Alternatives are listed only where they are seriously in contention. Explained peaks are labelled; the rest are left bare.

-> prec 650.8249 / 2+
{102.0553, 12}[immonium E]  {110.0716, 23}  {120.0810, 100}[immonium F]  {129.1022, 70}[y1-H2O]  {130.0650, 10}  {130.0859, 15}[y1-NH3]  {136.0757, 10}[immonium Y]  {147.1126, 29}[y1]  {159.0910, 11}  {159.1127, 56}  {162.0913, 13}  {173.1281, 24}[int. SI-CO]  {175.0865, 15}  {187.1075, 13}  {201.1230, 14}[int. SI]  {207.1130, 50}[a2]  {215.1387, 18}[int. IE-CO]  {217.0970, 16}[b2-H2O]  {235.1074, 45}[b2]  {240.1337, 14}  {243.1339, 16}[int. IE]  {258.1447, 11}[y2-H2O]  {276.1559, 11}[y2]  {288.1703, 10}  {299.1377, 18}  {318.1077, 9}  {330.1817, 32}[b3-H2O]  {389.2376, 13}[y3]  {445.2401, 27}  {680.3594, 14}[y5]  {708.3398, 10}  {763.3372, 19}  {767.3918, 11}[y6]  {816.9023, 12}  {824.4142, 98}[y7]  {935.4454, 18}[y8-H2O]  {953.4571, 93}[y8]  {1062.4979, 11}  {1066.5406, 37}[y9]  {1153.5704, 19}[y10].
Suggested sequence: FSIEGSYQLEK
Chance of being right: 0.99
Molecular formula: C59H89N13O20
Calculated mass: 1299.6347 Da
Error: +0.4 ppm
Bonds covered: 9 of 10
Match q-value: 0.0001
From protein: Plasma serine protease inhibitor (SERPINA5, P05154)
Protein positions: 306-316
Protein's organism: Homo sapiens
Neutral mass: 1299.635 Da
Order not shown by the fragments: Y7-Q8

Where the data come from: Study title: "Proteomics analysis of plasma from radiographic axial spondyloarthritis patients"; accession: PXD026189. Biological source: Homo sapiens. Conditions of this sample: material: depleted plasma; time: baseline; treatment: none (pre-treatment); clinical group: axial spondyloarthritis, non-responder. The enzyme used for digestion was trypsin. Mass spectrometer used: Q Exactive HF.